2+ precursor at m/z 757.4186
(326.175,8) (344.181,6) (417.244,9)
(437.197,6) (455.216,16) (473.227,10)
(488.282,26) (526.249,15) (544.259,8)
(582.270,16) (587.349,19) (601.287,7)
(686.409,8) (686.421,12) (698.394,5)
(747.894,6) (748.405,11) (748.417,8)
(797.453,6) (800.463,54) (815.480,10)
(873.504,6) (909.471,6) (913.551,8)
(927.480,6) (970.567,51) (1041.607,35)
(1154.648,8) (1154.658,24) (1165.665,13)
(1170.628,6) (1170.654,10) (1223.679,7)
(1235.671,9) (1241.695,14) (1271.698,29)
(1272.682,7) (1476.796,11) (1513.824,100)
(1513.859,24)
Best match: ELTEAGLNVVALER (99%)
Modifications: none
Monoisotopic mass: 1512.8148 Da
Matched intensity: 70%
Observed mass: 1512.823 Da
Order not shown by the fragments: E1-L2, L12-R14
Fragment matches:
1513.82	precursor
800.46	y7
970.57	y9
1041.61	y10
1271.70	y12
488.28	y4
587.35	y5
455.22	b4-H2O
526.25	b5-H2O
686.42	y6
748.41	precursor-H2O++
1170.65	y11
473.23	b4
417.24	y3
326.18	b3-H2O
544.26	b5
913.55	y8
601.29	b6
344.18	b3
909.47	b9-H2O
927.48	b9

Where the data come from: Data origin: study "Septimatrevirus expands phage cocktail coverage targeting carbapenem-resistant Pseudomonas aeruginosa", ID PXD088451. enzyme=trypsin. For these measurements the instrument was timsTOF HT.